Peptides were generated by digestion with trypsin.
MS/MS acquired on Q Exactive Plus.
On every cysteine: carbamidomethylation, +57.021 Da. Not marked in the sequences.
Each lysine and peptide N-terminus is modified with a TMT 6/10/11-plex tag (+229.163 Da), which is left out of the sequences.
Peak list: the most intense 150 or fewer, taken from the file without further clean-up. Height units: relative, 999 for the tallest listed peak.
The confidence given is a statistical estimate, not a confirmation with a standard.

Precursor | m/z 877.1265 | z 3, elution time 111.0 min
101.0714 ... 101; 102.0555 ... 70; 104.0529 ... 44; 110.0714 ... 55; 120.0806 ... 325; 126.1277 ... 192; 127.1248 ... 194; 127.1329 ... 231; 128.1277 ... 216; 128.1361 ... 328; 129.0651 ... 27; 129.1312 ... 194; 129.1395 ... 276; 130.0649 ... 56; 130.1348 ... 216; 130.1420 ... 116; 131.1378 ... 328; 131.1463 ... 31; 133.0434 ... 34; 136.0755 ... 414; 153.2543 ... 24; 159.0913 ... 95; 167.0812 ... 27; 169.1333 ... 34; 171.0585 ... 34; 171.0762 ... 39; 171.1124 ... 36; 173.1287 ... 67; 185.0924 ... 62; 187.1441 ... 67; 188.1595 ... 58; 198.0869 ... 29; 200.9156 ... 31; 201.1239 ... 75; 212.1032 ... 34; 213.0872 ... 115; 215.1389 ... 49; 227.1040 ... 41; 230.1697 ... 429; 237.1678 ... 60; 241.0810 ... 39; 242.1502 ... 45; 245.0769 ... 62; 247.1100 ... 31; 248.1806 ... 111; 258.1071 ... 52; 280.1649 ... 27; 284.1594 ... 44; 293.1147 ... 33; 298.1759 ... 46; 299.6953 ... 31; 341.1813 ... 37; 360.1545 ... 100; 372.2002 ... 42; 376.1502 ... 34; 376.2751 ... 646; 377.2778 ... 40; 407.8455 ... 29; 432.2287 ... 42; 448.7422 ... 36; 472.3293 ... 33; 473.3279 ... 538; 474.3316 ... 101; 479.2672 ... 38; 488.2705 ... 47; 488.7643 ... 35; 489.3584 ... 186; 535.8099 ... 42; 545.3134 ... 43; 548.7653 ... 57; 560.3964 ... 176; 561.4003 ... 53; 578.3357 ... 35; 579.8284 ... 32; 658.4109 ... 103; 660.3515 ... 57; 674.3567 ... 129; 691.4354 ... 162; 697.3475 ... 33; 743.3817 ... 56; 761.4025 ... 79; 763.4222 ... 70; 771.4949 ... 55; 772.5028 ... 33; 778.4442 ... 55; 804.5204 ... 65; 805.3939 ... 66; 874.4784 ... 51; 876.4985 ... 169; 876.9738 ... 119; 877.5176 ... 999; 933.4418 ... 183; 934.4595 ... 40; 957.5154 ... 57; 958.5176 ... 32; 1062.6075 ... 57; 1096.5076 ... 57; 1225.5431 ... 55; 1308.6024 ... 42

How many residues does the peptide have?
Length: 18 residues.

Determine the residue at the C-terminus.
K = lysine.

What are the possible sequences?
- SDLEMQYETLQEELMALK (confidence 90%)

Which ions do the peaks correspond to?
y1 +K: 376.2751
y2 +L: 489.3584
y3 +A: 560.3964
y4 +M: 691.4354
y5 +L: 804.5204
y7 +EE: 1062.6075
b2 +SD: 432.2287
b3 +L: 545.3134
b4 +E: 674.3567
b5 +M: 805.3939
b7 +QY: 1096.5076
y2-17: 472.3293
b9-18: 1308.6024
imm(Q): 101.0714
imm(E): 102.0555
imm(M): 104.0529
imm(Y): 136.0755
whole tag: 230.1697
tag reporter: 126.1277
tag reporter: 127.1248
tag reporter: 127.1329
tag reporter: 128.1277
tag reporter: 128.1361
tag reporter: 129.1312
tag reporter: 129.1395
tag reporter: 130.1348
tag reporter: 130.1420
tag reporter: 131.1378
tag reporter: 131.1463
y1 M+1: 377.2778
y3 M+1: 561.4003

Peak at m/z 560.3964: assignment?
The peak at m/z 560.3964 belongs to y3, i.e. the last 3 residues (ALK), charge 1+.